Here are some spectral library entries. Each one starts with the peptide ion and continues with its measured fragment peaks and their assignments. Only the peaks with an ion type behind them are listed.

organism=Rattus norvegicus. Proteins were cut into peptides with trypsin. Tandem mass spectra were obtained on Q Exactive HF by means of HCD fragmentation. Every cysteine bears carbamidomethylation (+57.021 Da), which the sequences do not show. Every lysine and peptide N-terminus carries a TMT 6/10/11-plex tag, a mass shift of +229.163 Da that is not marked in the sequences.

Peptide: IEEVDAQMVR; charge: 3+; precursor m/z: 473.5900
- 101.071	9 (imm(Q))
- 102.056	14 (imm(E))
- 158.092	4 (y1-NH3)
- 159.077	8 (DA-CO internal)
- 175.119	30 (y1)
- 187.071	6 (DA internal)
- 200.103	5 (AQ internal)
- 215.103	7 (VD internal)
- 230.171	71 (tag ion)
- 257.162	5 (y2-NH3)
- 274.188	13 (y2)
- 315.130	5 (DAQ internal)
- 315.261	5 (a1)
- 331.145	3 (AQM internal)
- 343.254	19 (b1)
- 388.201	4 (y3-NH3)
- 405.229	37 (y3)
- 444.302	5 (a2)
- 515.280	3 (y4-H2O)
- 516.261	14 (y4-NH3)
- 533.287	34 (y4)
- 573.345	19 (a3)
- 583.330	4 (b3-H2O)
- 601.340	100 (b3)
- 604.323	33 (y5)
- 672.412	3 (a4)
- 682.401	4 (b4-H2O)
- 700.410	16 (b4)
- 702.329	4 (y6-NH3)
- 719.352	42 (y6)
- 797.418	4 (b5-H2O)
- 815.437	32 (b5)
- 886.472	4 (b6)
Certainty: secure, 99%